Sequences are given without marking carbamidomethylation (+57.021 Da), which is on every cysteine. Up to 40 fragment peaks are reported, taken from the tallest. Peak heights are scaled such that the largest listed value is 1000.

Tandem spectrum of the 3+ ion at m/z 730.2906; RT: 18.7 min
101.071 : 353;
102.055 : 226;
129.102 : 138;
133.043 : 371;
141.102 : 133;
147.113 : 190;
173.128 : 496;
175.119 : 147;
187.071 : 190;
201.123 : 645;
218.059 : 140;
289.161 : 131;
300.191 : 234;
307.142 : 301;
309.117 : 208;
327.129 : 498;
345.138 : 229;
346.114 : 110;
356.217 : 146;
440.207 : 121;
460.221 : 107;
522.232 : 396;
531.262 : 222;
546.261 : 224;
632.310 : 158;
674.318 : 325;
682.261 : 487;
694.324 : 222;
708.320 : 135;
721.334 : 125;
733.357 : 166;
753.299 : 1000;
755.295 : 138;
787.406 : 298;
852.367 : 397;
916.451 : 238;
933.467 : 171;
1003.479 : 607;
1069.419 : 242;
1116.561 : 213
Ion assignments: {"101.07": "imm(Q)", "102.06": "imm(E)", "129.10": "y1-H2O+", "133.04": "imm(C(cam))", "147.11": "y1+", "173.13": "a2+", "187.07": "internal-EG", "201.12": "b2+", "218.06": "internal-GC", "300.19": "b3+", "307.14": "y2+", "460.22": "b4+", "522.23": "y4+", "531.26": "b5+", "682.26": "y5+", "753.30": "y6+", "852.37": "y7+", "1069.42": "y9+"}
Peptide: SLVCANCEGEGCVACSQCK [99%]
Monoisotopic mass: 2187.8476 Da
Mass error: +1.1 ppm
Explained intensity: 56%
Peptide ends: one end was not made by the enzyme
Order not shown by the fragments: S1-L2, N6-E10, G11-C12, S16-Q17

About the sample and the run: The sample under study is from Arabidopsis thaliana. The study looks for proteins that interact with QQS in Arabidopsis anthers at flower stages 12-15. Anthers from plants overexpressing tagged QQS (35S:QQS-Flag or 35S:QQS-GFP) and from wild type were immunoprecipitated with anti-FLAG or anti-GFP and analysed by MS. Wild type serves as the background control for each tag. The sample: material: anthers; time: flower stage 12-15; genotype: QQS overexpression (35S:QQS-Flag); extract: anti-FLAG immunoprecipitation. The peptides come from proteins digested with trypsin. Spectra from LTQ, fragmentation method HCD.